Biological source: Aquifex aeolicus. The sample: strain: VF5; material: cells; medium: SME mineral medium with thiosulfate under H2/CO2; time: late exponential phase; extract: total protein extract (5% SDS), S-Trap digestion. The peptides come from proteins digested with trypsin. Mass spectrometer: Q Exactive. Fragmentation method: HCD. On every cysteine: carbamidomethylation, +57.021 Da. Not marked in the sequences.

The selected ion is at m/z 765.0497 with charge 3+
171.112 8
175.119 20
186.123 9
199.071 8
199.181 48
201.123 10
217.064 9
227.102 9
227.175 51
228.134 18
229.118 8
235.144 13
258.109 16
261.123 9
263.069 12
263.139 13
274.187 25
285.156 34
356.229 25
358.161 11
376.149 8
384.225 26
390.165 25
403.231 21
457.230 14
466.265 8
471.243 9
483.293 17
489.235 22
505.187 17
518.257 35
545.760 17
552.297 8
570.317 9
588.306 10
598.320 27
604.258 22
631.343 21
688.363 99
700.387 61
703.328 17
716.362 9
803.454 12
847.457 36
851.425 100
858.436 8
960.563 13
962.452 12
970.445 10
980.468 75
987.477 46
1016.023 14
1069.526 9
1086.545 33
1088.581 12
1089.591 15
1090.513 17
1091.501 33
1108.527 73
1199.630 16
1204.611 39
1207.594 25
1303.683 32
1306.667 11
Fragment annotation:
  175.119 y1 +R
  274.187 y2 +V
  403.231 y3 +E
  518.257 y4 +D
  631.343 y5 +L
  688.363 y6 +G
  851.425 y7 +Y
  980.468 y8 +E
  1108.527 y9 +Q
  1207.594 y10 +V
  1306.667 y11 +V
  171.112 b2 +LG
  285.156 b3 +N
  384.225 b4 +V
  483.293 b5 +V
  598.320 b6 +D
  858.436 b8 +PY
  987.477 b9 +E
  1086.545 b10 +V
  962.452 y8-18
  1091.501 y9-17
  545.760 y9-18(2+)
  466.265 b5-17
  970.445 b9-17
  1069.526 b10-17
  356.229 a4
  201.123 internal EV-28
  228.134 internal VQ
  229.118 internal EV
  258.109 internal QE
  261.123 internal PY
  358.161 internal LDE
  376.149 internal DPY
  390.165 internal PYE
  457.230 internal LDEV
  489.235 internal PYEV
  588.306 internal PYEVV
  716.362 internal PYEVVQ
Candidates, best first:
#1 LGNVVDPYEVVQEYGLDEVR [high]
Chemical formula: C102H157N25O35
Precursor mass error: -0.1 ppm
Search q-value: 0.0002
From protein: Methionine--tRNA ligase (metG, O67298)
Organism: Aquifex aeolicus
Measured neutral mass: 2292.127 Da
Termini: one end was not made by the enzyme
Order not fixed by the main ion series: L1-G2, P7-Y8